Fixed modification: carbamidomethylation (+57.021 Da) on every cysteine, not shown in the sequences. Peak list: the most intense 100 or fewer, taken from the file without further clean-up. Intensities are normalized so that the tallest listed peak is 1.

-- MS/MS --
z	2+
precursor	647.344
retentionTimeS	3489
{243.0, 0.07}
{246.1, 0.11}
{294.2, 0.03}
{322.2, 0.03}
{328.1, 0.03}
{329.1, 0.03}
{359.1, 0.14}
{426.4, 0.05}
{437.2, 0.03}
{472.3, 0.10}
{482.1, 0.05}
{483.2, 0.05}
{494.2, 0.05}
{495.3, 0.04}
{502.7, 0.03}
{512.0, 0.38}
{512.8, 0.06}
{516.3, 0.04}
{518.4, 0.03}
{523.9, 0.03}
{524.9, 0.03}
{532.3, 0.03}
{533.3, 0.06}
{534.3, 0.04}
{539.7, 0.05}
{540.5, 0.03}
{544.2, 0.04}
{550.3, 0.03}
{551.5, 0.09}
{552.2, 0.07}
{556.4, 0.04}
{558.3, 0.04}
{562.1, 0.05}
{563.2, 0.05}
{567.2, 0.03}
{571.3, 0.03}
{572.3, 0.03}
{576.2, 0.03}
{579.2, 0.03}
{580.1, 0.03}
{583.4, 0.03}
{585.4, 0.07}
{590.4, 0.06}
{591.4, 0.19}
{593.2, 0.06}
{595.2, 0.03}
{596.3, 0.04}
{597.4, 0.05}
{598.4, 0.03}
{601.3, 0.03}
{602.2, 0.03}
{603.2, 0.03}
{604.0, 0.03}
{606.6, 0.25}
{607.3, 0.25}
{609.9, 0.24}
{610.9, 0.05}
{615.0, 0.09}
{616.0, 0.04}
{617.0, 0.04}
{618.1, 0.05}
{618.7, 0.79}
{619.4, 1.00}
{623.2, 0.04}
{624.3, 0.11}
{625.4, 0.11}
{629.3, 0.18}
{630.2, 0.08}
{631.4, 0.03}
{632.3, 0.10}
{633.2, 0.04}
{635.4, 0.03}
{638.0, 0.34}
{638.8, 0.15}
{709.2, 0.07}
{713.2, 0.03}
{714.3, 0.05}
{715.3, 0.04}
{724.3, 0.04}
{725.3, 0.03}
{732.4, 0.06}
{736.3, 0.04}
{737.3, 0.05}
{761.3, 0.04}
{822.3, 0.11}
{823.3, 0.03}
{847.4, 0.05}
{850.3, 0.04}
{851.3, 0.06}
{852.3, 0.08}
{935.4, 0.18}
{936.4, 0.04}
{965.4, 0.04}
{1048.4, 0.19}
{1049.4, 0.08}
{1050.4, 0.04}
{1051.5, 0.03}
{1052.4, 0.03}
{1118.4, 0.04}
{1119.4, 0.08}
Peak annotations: y2 (246.1) | y3 (359.1) | y4 (472.3) | y5 (585.4) | y6 (732.4) | y7 (847.4) | b5 (562.1) | b6 (709.2) | b7 (822.3) | b8 (935.4) | b9 (1048.4) | b10 (1119.4) | b3-H2O (328.1) | b5-H2O (544.2) | precursor-H2O 2+ (638.0) | b7 isotope (823.3) | b8 isotope (936.4) | b9 isotope (1049.4)
Rank 1: (pyro)-QYATDFLLLAR
Conf.: 0.98
Chemical formula: C61H92N14O17
Explained intensity: 21%
Bond coverage: 7 of 10
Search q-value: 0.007
Residues the ladder does not order: Q1-T4

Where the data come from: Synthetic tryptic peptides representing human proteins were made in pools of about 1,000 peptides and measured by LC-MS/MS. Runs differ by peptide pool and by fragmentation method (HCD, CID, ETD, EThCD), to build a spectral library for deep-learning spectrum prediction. Sample conditions: run type: standard; material: synthetic tryptic peptide pool. These are CID spectra acquired on Orbitrap Fusion ETD. Fragments were measured at unit resolution, so match them within 0.5 m/z. No biological sample was used; the peptides were synthesised.